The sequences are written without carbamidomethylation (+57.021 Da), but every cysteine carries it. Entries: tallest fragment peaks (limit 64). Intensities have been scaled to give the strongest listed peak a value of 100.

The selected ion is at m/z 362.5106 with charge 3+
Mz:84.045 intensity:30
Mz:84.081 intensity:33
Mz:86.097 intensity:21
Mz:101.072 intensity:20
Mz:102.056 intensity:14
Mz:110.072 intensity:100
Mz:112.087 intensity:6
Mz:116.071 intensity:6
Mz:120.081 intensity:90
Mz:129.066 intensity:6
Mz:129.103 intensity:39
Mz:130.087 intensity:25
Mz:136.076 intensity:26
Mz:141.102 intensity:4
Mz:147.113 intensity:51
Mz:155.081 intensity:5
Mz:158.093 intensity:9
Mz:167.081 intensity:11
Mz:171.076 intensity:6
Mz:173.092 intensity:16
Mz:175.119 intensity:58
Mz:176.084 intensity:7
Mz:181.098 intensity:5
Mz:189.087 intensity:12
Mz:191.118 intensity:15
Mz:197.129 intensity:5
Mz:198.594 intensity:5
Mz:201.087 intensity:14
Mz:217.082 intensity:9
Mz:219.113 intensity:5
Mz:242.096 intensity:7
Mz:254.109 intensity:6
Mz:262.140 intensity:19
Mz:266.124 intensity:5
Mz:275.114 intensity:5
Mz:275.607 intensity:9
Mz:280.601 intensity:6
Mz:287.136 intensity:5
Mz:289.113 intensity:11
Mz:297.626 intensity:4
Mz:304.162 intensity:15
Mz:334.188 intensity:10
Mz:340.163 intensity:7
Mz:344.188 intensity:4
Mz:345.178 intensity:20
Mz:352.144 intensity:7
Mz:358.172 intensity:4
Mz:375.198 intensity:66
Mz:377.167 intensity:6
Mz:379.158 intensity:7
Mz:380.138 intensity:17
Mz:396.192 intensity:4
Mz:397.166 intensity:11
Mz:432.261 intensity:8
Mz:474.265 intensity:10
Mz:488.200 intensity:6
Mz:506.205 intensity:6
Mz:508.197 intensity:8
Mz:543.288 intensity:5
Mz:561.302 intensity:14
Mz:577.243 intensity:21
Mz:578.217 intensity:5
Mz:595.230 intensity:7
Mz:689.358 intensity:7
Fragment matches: 175.119 = y1; 304.162 = y2; 375.198 = y3; 474.265 = y4; 561.302 = y5; 689.358 = y6; 397.166 = b3; 158.093 = y1-17; 287.136 = y2-17; 358.172 = y3-17; 543.288 = y5-18; 242.096 = b2-18; 379.158 = b3-18; 380.138 = b3-17; 508.197 = b4-17; 254.109 = b4-18(2+); 595.230 = b5-17; 297.626 = b5-18(2+); 101.072 = a1; 84.045 = imm E-18; 102.056 = imm E; 110.072 = imm H; 112.087 = imm R-17
Top candidate: QMHQSVAER
How sure: 0.99
Mods: none | Precursor mass error: +1.5 ppm | Share of listed intensity explained: 43% | Bond coverage: 6 of 8 | Observed mass: 1084.510 Da

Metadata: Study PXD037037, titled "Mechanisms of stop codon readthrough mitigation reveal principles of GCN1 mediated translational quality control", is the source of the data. The study's record names Caenorhabditis elegans and Homo sapiens. Proteins were subjected to digestion with trypsin. The instrument was Q Exactive HF, and the fragmentation method was HCD.